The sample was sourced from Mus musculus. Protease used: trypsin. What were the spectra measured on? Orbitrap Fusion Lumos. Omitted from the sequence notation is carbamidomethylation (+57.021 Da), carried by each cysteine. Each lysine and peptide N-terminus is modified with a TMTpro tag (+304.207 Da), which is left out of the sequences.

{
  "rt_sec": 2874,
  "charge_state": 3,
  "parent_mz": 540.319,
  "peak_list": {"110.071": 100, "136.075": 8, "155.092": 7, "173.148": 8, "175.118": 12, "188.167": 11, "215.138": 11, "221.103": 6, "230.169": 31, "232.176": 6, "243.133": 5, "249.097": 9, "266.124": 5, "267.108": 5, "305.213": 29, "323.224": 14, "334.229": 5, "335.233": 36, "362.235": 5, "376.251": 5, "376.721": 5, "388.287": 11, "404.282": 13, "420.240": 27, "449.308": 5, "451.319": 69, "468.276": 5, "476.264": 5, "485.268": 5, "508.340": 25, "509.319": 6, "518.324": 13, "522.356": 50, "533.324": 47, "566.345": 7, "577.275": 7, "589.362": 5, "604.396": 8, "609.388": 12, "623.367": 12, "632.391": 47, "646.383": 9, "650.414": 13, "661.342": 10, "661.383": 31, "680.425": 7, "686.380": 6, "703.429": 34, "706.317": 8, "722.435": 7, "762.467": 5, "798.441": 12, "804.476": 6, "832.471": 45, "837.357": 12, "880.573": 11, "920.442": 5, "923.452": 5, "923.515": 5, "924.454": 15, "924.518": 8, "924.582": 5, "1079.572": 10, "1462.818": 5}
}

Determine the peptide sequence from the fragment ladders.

The precursor's neutral mass is 1617.935 Da, given m/z 540.319 and charge 3+.

y ladder from the C-terminus, baseline water + proton = 19.018:
y1 451.319: +432.301 = K(+304.21)
y2 522.356: +71.037 = A
y3 650.414: +128.058 = Q
Beyond the last y ion, up to the whole peptide (MH+): 968.53 = residues left unassigned

b series, read from the N-terminus, beginning at a proton (1.007):
b1 420.240: +419.233 = D with the terminal +304.21
b2 533.324: +113.084 = L/I
b3 632.391: +99.067 = V
b4 703.429: +71.038 = A
b5 832.471: +129.042 = E

Between the cleavages of b 832.471 and y 650.414, by the precursor mass: 137.06 = H

The matched peptide is DLVAEHQAK, calculated mass 1617.934 Da. The mass differences alone cannot distinguish L from I.

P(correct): 99%
What each peak is: 110.071 Imm-H, 249.097 EH-H2O internal, 266.124 HQ internal, 267.108 EH internal, 305.213 tag ion, 420.240 b1, 451.319 y1, 476.264 b6-H2O++, 485.268 b6++, 522.356 y2, 533.324 b2, 604.396 a3, 632.391 b3, 650.414 y3, 703.429 b4, 804.476 a5, 832.471 b5, 1079.572 b7-H2O
Apparently also in the isolation window: VEQHVVDGK [z=3] - 508.340 y2, 623.367 y3, 661.383 b3, 722.435 y4, 798.441 b4